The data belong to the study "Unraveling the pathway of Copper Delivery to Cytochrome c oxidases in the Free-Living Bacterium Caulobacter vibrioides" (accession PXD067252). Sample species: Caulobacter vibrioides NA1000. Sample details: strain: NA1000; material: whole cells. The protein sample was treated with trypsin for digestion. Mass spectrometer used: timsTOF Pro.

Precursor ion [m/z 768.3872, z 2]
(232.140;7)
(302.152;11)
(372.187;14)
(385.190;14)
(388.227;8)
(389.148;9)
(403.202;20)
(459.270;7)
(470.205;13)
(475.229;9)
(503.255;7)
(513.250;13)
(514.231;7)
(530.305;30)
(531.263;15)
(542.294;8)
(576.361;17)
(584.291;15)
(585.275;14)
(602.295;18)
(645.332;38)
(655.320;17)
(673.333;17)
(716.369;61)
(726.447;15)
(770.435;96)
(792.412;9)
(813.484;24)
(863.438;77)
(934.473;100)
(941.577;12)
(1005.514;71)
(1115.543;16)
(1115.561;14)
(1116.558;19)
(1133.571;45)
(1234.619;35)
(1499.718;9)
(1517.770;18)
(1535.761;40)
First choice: MGLTQAAFADAAGVGR (confident)
PTMs: none
Intensity explained: 74%
Backbone bonds with an ion: 11 of 15
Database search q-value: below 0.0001
Protein match: MerR-family transcriptional regulator (CCNA_02822, A0A0H3CAT0)
Position in protein: 235-250
Residues the ladder does not order: M1-L3, G13-V14, G15-R16
Fragment ions:
(232.140;7) "y2"
(302.152;11) "b3"
(372.187;14) "int TQAA"
(385.190;14) "b4-H2O"
(388.227;8) "y4"
(389.148;9) "?"
(403.202;20) "b4"
(459.270;7) "y5"
(470.205;13) "?"
(475.229;9) "?"
(503.255;7) "y11(2+)"
(513.250;13) "b5-H2O"
(514.231;7) "b5-NH3"
(530.305;30) "y6"
(531.263;15) "b5"
(542.294;8) "?"
(576.361;17) "?"
(584.291;15) "b6-H2O"
(585.275;14) "b6-NH3"
(602.295;18) "b6"
(645.332;38) "y7"
(655.320;17) "b7-H2O"
(673.333;17) "b7"
(716.369;61) "y8"
(726.447;15) "?"
(770.435;96) "?"
(792.412;9) "?"
(813.484;24) "?"
(863.438;77) "y9"
(934.473;100) "y10"
(941.577;12) "?"
(1005.514;71) "y11"
(1115.543;16) "?"
(1115.561;14) "y12-H2O"
(1116.558;19) "y12-H2O isotope"
(1133.571;45) "y12"
(1234.619;35) "y13"
(1499.718;9) "?"
(1517.770;18) "?"
(1535.761;40) "parent"